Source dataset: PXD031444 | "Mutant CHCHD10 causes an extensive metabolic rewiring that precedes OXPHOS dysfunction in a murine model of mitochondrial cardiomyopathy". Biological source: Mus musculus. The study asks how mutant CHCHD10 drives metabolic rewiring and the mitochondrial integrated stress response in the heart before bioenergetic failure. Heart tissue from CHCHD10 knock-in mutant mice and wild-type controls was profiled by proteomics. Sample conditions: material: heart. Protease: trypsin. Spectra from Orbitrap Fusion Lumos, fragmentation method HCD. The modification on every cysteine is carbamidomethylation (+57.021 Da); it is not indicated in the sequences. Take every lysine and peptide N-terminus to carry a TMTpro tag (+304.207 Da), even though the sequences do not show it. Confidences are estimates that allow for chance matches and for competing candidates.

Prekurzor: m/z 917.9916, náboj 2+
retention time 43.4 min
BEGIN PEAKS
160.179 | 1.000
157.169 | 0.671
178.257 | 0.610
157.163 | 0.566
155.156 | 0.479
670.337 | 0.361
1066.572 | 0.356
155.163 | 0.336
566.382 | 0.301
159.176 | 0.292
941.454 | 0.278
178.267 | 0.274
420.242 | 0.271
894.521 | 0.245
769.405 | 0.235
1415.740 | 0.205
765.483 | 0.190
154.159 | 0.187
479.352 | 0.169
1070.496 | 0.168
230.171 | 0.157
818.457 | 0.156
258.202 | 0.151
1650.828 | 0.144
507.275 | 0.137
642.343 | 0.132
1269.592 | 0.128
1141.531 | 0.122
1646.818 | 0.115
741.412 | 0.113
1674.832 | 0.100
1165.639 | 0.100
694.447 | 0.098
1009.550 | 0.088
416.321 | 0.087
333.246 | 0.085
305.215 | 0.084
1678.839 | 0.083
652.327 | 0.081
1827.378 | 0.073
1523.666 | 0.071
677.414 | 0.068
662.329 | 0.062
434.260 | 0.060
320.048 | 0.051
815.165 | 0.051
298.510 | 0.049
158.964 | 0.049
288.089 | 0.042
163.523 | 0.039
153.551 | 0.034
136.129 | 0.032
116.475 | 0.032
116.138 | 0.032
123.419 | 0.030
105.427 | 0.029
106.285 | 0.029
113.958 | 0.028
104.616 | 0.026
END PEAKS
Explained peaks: y3 = 694.447, y4 = 765.483, y5 = 894.521, y6 = 1009.550, y7 = 1066.572, y8 = 1165.639, y10 = 1415.740, b1 = 420.242, b2 = 507.275, b3 = 670.337, b4 = 769.405, b6 = 941.454, b7 = 1070.496, b8 = 1141.531, y3-NH3 = 677.414, b3-H2O = 652.327, a3 = 642.343, a4 = 741.412, intact tag = 305.215
Putative peptide: DSYVGDEARSK (prob. 0.99)
Elemental formula: C66[13C]14H129N17[15N]4O27
Explained intensity: 33%
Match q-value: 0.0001
Protein match: Actin, cytoplasmic 1 (Actb, Q3UGS0)
Protein's organism: Mus musculus
Measured neutral mass: 1833.969 Da
Residues whose order the peaks leave open: R9-K11